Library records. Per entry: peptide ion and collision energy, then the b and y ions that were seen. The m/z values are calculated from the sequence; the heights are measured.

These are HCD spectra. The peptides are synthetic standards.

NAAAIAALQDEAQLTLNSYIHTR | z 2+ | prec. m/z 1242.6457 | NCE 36
175.119	90	y1
186.087	430	b2
257.124	999	b3
276.167	70	y2
328.162	829	b4
413.226	210	y3
441.246	80	b5
512.283	100	b6
526.310	50	y4
583.320	180	b7
776.405	170	y6
890.448	200	y7
1003.532	180	y8
1104.580	220	y9
1217.664	250	y10
1345.722	70	y11
1416.759	180	y12
1545.802	250	y13
1660.829	300	y14
1788.887	180	y15

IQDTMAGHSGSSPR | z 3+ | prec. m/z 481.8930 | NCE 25
242.150	160	b2
357.177	30	b3
364.178	30	y7 2+
392.688	30	y8 2+
428.207	90	y9 2+
493.727	70	y10 2+
503.257	40	y5
544.251	150	y11 2+
590.289	100	y6
601.765	999	y12 2+
665.794	370	y13 2+
727.348	30	y7
784.370	60	y8
855.407	40	y9

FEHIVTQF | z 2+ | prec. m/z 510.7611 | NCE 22
166.086	999	y1
277.118	280	b2
294.145	150	y2
313.668	20	b5 2+
364.192	80	b6 2+
372.706	140	y6 2+
395.193	160	y3
414.177	80	b3
428.222	360	b7 2+
494.261	20	y4
527.261	250	b4
626.330	609	b5
727.377	340	b6
744.404	70	y6
855.436	539	b7
873.446	10	y7

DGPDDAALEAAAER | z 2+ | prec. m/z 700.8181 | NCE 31
175.119	360	y1
270.108	200	b3
304.162	80	y2
375.199	200	y3
385.135	240	b4
446.236	200	y4
500.162	120	b5
517.273	539	y5
571.199	70	b6
614.794	180	y12 2+
642.237	110	b7
646.315	889	y6
755.321	30	b8
759.400	969	y7
830.437	999	y8
901.474	410	y9
1016.501	190	y10
1131.528	130	y11